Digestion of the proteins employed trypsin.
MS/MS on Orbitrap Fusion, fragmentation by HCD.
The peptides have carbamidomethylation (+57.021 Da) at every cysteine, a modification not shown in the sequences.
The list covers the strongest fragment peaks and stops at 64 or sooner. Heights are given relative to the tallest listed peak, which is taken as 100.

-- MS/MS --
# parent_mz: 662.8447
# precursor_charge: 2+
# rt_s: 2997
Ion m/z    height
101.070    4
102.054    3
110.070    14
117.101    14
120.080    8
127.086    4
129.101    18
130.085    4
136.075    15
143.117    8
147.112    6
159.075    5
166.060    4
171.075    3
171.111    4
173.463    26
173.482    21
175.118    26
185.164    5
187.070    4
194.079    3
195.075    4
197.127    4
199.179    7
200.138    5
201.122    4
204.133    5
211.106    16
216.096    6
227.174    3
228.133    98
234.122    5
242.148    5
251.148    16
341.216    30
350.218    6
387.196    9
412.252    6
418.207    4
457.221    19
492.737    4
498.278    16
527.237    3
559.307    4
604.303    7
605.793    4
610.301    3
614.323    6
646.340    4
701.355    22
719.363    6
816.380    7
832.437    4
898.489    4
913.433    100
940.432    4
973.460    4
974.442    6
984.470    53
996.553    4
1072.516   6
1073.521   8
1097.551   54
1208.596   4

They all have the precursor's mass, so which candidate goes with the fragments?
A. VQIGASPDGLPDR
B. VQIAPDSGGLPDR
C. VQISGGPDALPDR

It's B: VQIAPDSGGLPDR.

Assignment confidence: very strong, 99%
Assigned peaks: 101.07 is immonium Q | 143.12 is internal GL-CO | 171.11 is internal GL | 175.12 is y1 | 200.14 is a2 | 211.11 is b2-NH3 | 228.13 is b2 | 242.15 is internal QI | 341.22 is b3 | 387.20 is y3 | 412.25 is b4 | 457.22 is y9 2+ | 492.74 is y10 2+ | 604.30 is y12-H2O 2+ | 614.32 is y6 | 701.36 is y7 | 816.38 is y8 | 913.43 is y9 | 984.47 is y10 | 1097.55 is y11